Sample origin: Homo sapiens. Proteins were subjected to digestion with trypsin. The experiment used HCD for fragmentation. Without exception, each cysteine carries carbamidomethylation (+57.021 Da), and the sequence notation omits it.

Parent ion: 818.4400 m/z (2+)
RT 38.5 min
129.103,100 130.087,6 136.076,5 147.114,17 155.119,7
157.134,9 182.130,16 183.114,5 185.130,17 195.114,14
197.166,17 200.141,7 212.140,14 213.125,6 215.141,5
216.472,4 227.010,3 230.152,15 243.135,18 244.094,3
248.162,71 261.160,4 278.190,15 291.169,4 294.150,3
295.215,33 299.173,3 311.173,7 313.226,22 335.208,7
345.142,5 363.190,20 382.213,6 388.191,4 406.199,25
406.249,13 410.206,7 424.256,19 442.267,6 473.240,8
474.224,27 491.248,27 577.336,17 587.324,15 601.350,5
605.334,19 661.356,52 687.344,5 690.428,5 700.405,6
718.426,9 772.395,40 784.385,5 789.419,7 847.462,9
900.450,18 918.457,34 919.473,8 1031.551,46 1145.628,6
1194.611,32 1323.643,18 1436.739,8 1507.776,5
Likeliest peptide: KAIEYLEQGIQDTK
Confidence in the match: very high
PTMs: none
Molecular formula: C72H118N18O25
Theoretical neutral mass: 1634.8516 Da
Error: +8.5 ppm
Intensity explained: 85%
Neutral mass: 1634.865 Da
Stretches of unproven order: G9-I10
Ion assignments:
129.103,100[y1-18] 130.087,6[y1-17] 136.076,5[imm Y] 147.114,17[y1] 155.119,7[?]
157.134,9[internal AI-28] 182.130,16[b2-18] 183.114,5[b2-17] 185.130,17[internal AI] 195.114,14[?]
197.166,17[?] 200.141,7[b2] 212.140,14[?] 213.125,6[?] 215.141,5[internal IE-28]
216.472,4[?] 227.010,3[?] 230.152,15[y2-18] 243.135,18[internal IE] 244.094,3[internal QD]
248.162,71[y2] 261.160,4[?] 278.190,15[?] 291.169,4[?] 294.150,3[?]
295.215,33[b3-18] 299.173,3[internal QGI] 311.173,7[?] 313.226,22[b3] 335.208,7[?]
345.142,5[internal QDT] 363.190,20[y3] 382.213,6[?] 388.191,4[internal IEY-18] 406.199,25[internal IEY]
406.249,13[?] 410.206,7[?] 424.256,19[b4-18] 442.267,6[b4] 473.240,8[y4-18]
474.224,27[y4-17] 491.248,27[y4] 577.336,17[a5] 587.324,15[b5-18] 601.350,5[?]
605.334,19[b5] 661.356,52[y6] 687.344,5[?] 690.428,5[a6] 700.405,6[b6-18]
718.426,9[b6] 772.395,40[y7-17] 784.385,5[?] 789.419,7[y7] 847.462,9[b7]
900.450,18[y8-18] 918.457,34[y8] 919.473,8[?] 1031.551,46[y9] 1145.628,6[b10]
1194.611,32[y10] 1323.643,18[y11] 1436.739,8[y12] 1507.776,5[y13]